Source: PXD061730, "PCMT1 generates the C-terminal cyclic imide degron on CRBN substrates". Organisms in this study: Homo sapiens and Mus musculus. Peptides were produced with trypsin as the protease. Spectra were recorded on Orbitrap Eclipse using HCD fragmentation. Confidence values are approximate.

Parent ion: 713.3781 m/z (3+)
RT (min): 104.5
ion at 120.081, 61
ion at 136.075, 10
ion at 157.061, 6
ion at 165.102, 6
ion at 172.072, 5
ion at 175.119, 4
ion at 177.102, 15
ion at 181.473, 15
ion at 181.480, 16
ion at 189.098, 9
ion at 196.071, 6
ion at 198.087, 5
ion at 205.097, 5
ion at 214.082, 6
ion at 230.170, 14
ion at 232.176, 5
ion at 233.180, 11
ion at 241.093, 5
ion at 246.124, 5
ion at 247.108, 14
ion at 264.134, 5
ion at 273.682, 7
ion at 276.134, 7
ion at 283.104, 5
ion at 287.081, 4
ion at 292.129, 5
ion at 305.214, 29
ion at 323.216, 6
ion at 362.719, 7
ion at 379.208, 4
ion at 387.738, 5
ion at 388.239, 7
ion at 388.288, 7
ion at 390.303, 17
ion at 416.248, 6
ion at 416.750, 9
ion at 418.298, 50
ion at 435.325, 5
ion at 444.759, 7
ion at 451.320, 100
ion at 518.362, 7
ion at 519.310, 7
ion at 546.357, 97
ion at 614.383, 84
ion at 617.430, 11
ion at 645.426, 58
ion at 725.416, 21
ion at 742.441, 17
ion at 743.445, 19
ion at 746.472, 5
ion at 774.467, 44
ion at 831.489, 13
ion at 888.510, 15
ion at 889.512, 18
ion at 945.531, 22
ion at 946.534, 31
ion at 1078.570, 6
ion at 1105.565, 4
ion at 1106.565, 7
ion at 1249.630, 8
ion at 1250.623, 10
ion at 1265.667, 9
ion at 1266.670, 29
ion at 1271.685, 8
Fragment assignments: [(451.320, "y1 +K(+304.21)"), (614.383, "y2 +Y"), (742.441, "y3 +Q"), (889.512, "y4 +F"), (946.534, "y5 +G"), (1250.623, "y8 +GC(+57.02)S"), (418.298, "b1 +(+304.21)-L"), (546.357, "b2 +Q"), (645.426, "b3 +V"), (774.467, "b4 +E"), (831.489, "b5 +G"), (888.510, "b6 +G"), (945.531, "b7 +G"), (1105.565, "b8 +C(+57.02)"), (725.416, "y3-NH3"), (390.303, "a1"), (518.362, "a2"), (617.430, "a3"), (746.472, "a4"), (172.072, "internal GGG"), (177.102, "internal GF-CO"), (205.097, "internal GF"), (264.134, "internal QY-CO"), (276.134, "internal FQ"), (292.129, "internal QY"), (120.081, "imm(F)"), (136.075, "imm(Y)"), (305.214, "whole tag")]
Proposed sequence: (+304.21)-LQVEGGGC(+57.02)SGFQYK(+304.21) - 0.99
Monoisotopic mass: 2137.1123 Da; Precursor error: +0.1 ppm; Intensity explained: 72%; Bonds covered: 13 of 13; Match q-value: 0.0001; Measured neutral mass: 2137.112 Da